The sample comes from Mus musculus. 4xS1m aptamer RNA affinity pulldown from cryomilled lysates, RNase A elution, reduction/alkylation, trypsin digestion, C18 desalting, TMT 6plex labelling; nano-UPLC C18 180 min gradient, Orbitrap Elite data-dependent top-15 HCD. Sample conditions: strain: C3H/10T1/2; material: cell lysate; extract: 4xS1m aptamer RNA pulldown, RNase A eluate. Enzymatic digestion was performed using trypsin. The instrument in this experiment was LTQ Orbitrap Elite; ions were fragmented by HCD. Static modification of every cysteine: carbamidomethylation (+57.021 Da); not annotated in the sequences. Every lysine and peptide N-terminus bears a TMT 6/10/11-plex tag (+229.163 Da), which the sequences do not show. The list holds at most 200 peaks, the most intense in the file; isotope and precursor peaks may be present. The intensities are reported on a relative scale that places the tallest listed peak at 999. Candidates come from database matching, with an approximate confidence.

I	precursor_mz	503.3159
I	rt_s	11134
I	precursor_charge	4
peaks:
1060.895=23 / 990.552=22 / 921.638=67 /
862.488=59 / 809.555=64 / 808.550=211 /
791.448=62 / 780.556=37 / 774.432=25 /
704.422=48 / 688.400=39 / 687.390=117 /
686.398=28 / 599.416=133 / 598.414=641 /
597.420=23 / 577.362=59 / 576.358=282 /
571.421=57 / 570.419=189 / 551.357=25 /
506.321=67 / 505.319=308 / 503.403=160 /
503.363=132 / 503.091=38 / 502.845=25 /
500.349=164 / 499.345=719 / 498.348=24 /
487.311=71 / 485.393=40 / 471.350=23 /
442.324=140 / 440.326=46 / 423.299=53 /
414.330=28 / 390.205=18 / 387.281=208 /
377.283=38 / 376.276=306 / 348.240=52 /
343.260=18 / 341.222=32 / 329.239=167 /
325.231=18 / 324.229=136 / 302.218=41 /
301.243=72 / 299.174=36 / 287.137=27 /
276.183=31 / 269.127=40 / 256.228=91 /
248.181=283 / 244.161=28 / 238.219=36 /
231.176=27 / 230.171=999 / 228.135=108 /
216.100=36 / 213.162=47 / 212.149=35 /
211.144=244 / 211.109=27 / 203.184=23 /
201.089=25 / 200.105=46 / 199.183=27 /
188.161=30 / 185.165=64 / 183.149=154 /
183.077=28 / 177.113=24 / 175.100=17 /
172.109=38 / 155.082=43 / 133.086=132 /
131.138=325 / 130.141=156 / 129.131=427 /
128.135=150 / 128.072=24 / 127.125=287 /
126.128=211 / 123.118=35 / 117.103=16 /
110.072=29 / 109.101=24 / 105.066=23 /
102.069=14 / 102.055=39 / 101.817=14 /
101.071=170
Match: VLGVPIIVQASQAEK (prob. 0.99)
PTMs: only the fixed ones | Formula: C86[13C]8H162N20[15N]2O25 | Matched intensity: 81% | Bonds covered: 13 of 14 | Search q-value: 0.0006 | From protein: RNA-binding protein 39 (Rbm39, Q8VH51) | Protein positions: 218-232 | Species: Mus musculus | Observed mass: 2009.234 Da | Order not fixed by the main ion series: P5-I6
Interpreted peaks: 376.276 y1; 505.319 y2; 576.358 y3; 704.422 y4; 791.448 y5; 862.488 y6; 990.552 y7; 329.239 b1; 442.324 b2; 499.345 b3; 598.414 b4; 808.550 b6; 921.638 b7; 487.311 y2-18; 244.161 y2-18^2; 686.398 y4-18; 687.390 y4-17; 301.243 a1; 414.330 a2; 471.350 a3; 570.419 a4; 780.556 a6; 172.109 internal QA-28; 183.077 internal AE-18; 183.149 internal PI-28; 185.165 internal IV-28; 200.105 internal QA; 201.089 internal AE; 211.144 internal PI; 213.162 internal IV; 216.100 internal SQ; 228.135 internal VQ; 269.127 internal QAS-18; 287.137 internal QAS; 299.174 internal VQA; 324.229 internal PII; 423.299 internal VPII; 551.357 internal PIIVQ; 101.071 Q immonium; 102.055 E immonium; 230.171 intact tag; 126.128 reporter ion; 127.125 reporter ion; 128.135 reporter ion; 129.131 reporter ion; 130.141 reporter ion; 131.138 reporter ion; 212.149 internal PI+i; 231.176 intact tag+i; 325.231 internal PII+i; 377.283 y1+i; 500.349 b3+i; 506.321 y2+i; 571.421 a4+i; 577.362 y3+i; 599.416 b4+i; 809.555 b6+i